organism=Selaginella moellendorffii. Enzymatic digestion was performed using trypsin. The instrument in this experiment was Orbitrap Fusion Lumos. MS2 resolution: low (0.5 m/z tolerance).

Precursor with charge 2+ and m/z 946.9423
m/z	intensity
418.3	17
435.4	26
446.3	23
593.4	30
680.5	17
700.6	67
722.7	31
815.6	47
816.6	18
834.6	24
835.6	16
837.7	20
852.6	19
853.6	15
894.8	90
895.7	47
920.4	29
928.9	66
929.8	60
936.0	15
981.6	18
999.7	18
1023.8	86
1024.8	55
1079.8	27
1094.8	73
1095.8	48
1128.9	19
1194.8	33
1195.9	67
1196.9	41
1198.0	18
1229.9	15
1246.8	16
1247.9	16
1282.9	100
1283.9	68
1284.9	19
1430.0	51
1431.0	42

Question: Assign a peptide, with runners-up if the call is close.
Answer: {"EGGGYFSTAEGDSSILFR": "90%"}

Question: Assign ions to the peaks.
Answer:
  435.4 y3+
  446.3 b5-H2O+
  593.4 b6-H2O+
  680.5 b7-H2O+
  722.7 y6+
  837.7 y7+
  852.6 b9-H2O+
  894.8 y8+
  895.7 y8+ iso1
  981.6 b10-H2O+
  999.7 b10+
  1023.8 y9+
  1024.8 y9+ iso1
  1094.8 y10+
  1095.8 y10+ iso1
  1195.9 y11+
  1196.9 y11+ iso1
  1282.9 y12+
  1283.9 y12+ iso1
  1430.0 y13+
  1431.0 y13+ iso1

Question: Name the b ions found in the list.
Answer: b10.

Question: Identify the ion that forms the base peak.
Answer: The signal at m/z 1282.9 corresponds to y12+, namely the last 12 residues (STAEGDSSILFR), charge 1+.

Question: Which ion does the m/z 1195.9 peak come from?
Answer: It is y11+ at m/z 1195.9: the last 11 residues (TAEGDSSILFR), charge 1+.